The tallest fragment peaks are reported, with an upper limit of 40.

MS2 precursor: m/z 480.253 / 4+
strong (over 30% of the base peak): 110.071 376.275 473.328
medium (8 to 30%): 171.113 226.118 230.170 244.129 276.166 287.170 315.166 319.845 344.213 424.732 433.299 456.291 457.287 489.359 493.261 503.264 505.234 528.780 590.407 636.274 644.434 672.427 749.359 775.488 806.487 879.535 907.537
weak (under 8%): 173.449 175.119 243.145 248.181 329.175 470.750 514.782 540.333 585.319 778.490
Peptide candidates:
1. (+229.16)-NPVHNGHALLMNDTR - 99%
Modifications: a TMT 6/10/11-plex tag on the N-terminus
Chemical formula: C78[13C]4H133N26[15N]O24S
Intensity explained: 35%
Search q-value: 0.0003
Measured neutral mass: 1916.983 Da
Peaks accounted for: 110.071: H immonium; 175.119: y(1); 230.170: intact tag; 276.166: y(2); 329.175: b(7)+++; 344.213: b(1); 424.732: b(6)++; 493.261: b(7)++; 505.234: y(4); 528.780: b(8)++; 540.333: b(3); 585.319: b(9)++; 636.274: y(5); 749.359: y(6)

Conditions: This sample is of Arabidopsis thaliana origin. Conditions of this sample: material: seedling. Digestion was done with trypsin. Fragmentation was carried out by HCD, with Q Exactive as the instrument.